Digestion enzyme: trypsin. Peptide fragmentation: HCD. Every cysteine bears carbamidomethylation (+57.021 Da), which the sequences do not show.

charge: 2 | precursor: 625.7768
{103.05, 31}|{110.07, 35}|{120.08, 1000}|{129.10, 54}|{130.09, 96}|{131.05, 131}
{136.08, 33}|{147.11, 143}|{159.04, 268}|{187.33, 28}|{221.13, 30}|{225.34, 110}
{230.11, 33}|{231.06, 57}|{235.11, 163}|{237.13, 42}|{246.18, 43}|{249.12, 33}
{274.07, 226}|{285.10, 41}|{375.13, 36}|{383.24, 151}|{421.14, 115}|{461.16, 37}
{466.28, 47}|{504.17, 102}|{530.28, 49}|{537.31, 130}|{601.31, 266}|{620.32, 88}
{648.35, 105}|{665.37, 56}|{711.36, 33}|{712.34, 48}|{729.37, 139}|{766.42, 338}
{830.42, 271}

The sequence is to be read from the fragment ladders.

The precursor sits at m/z 625.7768 with charge 2+, so the neutral mass is 1249.539 Da.

Reading the y ions from the C-terminus, with water plus a proton (19.018) as the start:
y1 147.11: +128.09 = K
y2 246.18: +99.07 = V
y3 383.24: +137.06 = H
y4 530.28: +147.04 = M(+15.99)
y5 601.31: +71.03 = A
y6 729.37: +128.06 = Q
y7 830.42: +101.05 = T
Remainder from the last y ion to MH+: 420.13 = an unread stretch

b ladder, read from the N-terminal end, beginning with a proton (1.007):
b1 159.04: +158.03 = D with the terminal +43.01
b2 274.07: +115.03 = D
b3 421.14: +147.07 = F

Spectrum assigned to (carb)-DDFTQAM(ox)HVK (calc. 1249.540 Da).

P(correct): 90%
Peaks accounted for: {"110.07": "imm H", "120.08": "imm F", "129.10": "y1-H2O", "130.09": "y1-NH3", "131.05": "a1", "147.11": "y1", "159.04": "b1", "221.13": "internal-FT-CO", "230.11": "internal-TQ", "237.13": "internal-HV", "246.18": "y2", "249.12": "internal-FT", "274.07": "b2", "285.10": "internal-M(ox)H", "383.24": "y3", "421.14": "b3", "466.28": "y4-CH4SO", "504.17": "b4-H2O", "530.28": "y4", "537.31": "y5-CH4SO", "601.31": "y5", "665.37": "y6-CH4SO", "712.34": "y6-NH3", "729.37": "y6", "766.42": "y7-CH4SO", "830.42": "y7"}